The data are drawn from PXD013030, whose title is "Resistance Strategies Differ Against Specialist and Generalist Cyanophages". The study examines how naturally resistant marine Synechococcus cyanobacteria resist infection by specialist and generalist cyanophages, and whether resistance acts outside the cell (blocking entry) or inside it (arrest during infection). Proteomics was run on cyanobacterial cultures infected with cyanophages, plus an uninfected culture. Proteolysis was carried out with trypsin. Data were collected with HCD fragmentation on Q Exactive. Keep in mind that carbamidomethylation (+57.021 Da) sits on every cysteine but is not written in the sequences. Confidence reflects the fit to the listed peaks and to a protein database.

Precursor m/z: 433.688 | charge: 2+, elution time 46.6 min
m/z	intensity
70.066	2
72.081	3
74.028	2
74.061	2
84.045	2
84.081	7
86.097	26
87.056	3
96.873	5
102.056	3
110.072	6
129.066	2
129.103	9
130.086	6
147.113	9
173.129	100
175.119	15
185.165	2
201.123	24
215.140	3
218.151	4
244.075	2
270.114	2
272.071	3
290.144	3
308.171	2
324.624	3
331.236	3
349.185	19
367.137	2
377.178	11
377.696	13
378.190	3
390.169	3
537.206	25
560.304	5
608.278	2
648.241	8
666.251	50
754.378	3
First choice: SLECSDR [high]
Mods: only the fixed ones
Calculated mass: 865.3600 Da
Matched intensity: 68%
Bonds covered: 6 of 6
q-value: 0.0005
Neutral mass: 865.361 Da
Annotated peaks: 84.045 imm(E-H2O) | 86.097 imm(L/I) | 102.056 imm(E) | 173.129 a2 | 175.119 y1 | 201.123 b2 | 290.144 y2 | 324.624 y5-H2O^2 | 377.178 y3 | 390.169 y6^2 | 537.206 y4 | 648.241 y5-H2O | 666.251 y5